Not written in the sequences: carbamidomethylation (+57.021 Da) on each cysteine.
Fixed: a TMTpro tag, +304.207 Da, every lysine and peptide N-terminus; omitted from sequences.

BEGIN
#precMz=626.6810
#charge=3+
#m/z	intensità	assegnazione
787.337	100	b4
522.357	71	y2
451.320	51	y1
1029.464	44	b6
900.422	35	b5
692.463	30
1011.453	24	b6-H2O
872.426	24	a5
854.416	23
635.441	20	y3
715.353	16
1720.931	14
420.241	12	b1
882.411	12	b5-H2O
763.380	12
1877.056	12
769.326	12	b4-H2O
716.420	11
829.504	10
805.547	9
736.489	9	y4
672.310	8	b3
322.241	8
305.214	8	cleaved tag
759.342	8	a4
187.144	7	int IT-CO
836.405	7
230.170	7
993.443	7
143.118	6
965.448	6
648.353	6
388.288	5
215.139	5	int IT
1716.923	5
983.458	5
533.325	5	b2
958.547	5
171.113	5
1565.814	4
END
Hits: {"DIDDLEITLAK, carrying an aluminium ion in place of three protons (+23.958 Da) at an undetermined site": 0.45, "DIDDLELTLAK + an aluminium ion in place of three protons (+23.958 Da) (site open)": 0.45}
Mass alone cannot separate the I and L versions.
Measured neutral mass: 1877.021 Da

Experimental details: The sample material stems from Python bivittatus. Sample details: material: heart ventricle tissue; mixed: pooled feeding timepoints (TMT multiplex). The digestion used trypsin. Data were collected on Q Exactive HF-X. Where isotope peaks gave a fragment's charge, it was converted to its singly charged m/z.